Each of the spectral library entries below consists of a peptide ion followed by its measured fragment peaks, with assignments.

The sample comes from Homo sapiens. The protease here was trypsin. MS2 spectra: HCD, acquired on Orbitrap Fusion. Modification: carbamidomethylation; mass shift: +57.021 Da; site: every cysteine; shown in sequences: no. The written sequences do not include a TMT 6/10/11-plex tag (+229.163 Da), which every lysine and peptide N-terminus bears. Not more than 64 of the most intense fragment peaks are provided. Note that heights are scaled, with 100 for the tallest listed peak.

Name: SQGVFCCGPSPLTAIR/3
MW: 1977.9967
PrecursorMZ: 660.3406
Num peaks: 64
120.08 39 imm F
133.04 26 imm C(cam)
155.08 5 internal-GP
157.10 7 internal-GV
159.09 29
165.10 7
173.46 29
175.12 9 y1+
178.06 6
183.15 4
185.09 4 internal-PS
230.17 9 intact tag
242.11 4 internal-GPS
287.08 6
287.18 3
301.18 5
308.11 4 internal-FC
335.72 12 y6++
359.24 4 y3+
374.71 6
376.28 21
404.79 4
445.26 6 b2+
447.31 56
460.29 15 y4+
489.27 4
502.28 33 b3+
546.38 34
573.36 23 a4+
601.35 100 b4+
601.81 14
617.42 15
621.81 4
656.32 4
665.33 4
666.87 8
667.13 3
670.42 49 y6+
701.42 22
704.45 13
720.42 8 a5+
743.46 3
748.42 59 b5+
757.45 16 y7+
761.47 22
786.69 9
786.94 11
817.44 9
836.49 4 y8-H2O+
845.48 12
854.51 65 y8+
880.46 9 a6+
902.50 9
908.45 17 b6+
911.53 55 y9+
1016.54 46
1040.49 6 a7+
1068.48 9 b7+
1071.56 31 y10+
1125.50 16 b8+
1231.59 8 y11+
1309.59 4 b10+
1378.66 4 y12+
1929.19 4
Certainty: 99%

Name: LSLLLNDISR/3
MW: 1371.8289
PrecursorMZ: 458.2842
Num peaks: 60
112.09 1 imm R-NH3
158.09 3 y1-NH3+
173.46 2
175.12 12 y1+
183.11 1 internal-SL-H2O
199.18 2
201.12 3 internal-SL
202.08 2 internal-ND-CO
202.12 1
215.15 2
228.13 2 internal-LN
230.08 7 internal-ND
230.17 5 intact tag
245.12 7 y2-NH3+
248.18 8
262.15 14 y2+
281.11 1
285.63 2
298.14 2
301.21 1
315.26 3 a1+
326.13 2
343.16 8 internal-LND
343.25 9 b1+
357.22 2 y3-H2O+
358.21 2 y3-NH3+
375.23 29 y3+
376.28 2
402.29 3 a2+
411.22 2
412.28 6 b2-H2O+
429.28 2
430.29 43 b2+
472.25 1 y4-H2O+
473.23 2 y4-NH3+
490.26 22 y4+
497.36 2
513.36 2
515.38 20 a3+
525.36 10 b3-H2O+
542.37 5
543.37 100 b3+
569.27 1
570.25 1
586.29 2 y5-H2O+
587.28 15 y5-NH3+
604.31 66 y5+
615.27 7
628.46 8 a4+
655.45 3
656.46 70 b4+
699.38 1 y6-H2O+
700.36 11 y6-NH3+
713.38 2
717.39 29 y6+
728.36 1
769.54 6 b5+
813.45 1 y7-NH3+
830.47 2 y7+
998.61 2 b7+
Certainty: 99%